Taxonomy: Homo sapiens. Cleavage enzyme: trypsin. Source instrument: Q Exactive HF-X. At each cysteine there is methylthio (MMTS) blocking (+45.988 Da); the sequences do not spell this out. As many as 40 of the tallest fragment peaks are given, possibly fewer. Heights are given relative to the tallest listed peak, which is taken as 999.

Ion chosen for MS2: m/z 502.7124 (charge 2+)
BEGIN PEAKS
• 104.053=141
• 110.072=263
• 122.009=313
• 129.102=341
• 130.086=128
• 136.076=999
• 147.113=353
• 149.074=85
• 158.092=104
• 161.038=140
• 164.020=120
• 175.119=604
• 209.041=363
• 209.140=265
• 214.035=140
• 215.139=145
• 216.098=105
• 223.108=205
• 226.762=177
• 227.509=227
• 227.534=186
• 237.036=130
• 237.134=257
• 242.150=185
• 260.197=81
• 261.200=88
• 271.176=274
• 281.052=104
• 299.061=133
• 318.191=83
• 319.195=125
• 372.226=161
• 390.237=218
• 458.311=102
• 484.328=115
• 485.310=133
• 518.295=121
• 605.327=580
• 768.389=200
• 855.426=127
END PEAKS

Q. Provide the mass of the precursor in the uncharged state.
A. Mass (neutral) 1003.410 Da, computed as (m/z − 1.00728) × 2.

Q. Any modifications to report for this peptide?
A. No, nothing to report.

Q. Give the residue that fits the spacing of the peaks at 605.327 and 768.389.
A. The separation is 163.062, consistent with tyrosine (Y) at residue mass 163.063.

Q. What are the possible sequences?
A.
  CSYSQGSVK (0.99)

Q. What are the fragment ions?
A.
- immonium Y, 136.076
- y(6), 605.327
- a(2), 209.041
- y(1), 147.113
- y(1)-H2O, 129.102
- a(1), 122.009
- y(4), 390.237
- y(7), 768.389
- y(4)-H2O, 372.226
- b(2), 237.036
- y(1)-NH3, 130.086
- y(8), 855.426
- y(5), 518.295
- internal-SQ, 216.098